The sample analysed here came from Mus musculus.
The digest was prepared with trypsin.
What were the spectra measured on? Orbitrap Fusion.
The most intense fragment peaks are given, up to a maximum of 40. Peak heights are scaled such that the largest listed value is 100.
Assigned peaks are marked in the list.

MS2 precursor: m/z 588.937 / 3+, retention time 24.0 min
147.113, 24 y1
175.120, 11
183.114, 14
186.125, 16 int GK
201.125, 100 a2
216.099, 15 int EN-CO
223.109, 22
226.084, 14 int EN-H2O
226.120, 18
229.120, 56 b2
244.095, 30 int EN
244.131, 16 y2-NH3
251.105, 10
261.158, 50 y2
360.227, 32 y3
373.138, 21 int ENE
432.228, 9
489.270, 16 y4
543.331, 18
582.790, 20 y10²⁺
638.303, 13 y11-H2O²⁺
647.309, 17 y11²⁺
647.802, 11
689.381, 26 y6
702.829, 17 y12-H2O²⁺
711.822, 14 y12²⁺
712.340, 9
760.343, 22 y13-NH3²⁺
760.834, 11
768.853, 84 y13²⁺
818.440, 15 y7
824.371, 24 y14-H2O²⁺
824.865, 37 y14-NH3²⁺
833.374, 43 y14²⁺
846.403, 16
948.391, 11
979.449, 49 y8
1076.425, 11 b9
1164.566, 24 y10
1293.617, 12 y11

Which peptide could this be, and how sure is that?
1) VENEEGKC(cm)EVTEVNK, 0.99

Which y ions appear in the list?
y1, y2, y3, y4, y6, y7, y8, y10, y11, y12, y13 and y14.

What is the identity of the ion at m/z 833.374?
Identity of m/z 833.374: y14²⁺ - the last 14 residues (ENEEGKCEVTEVNK), charge 2+.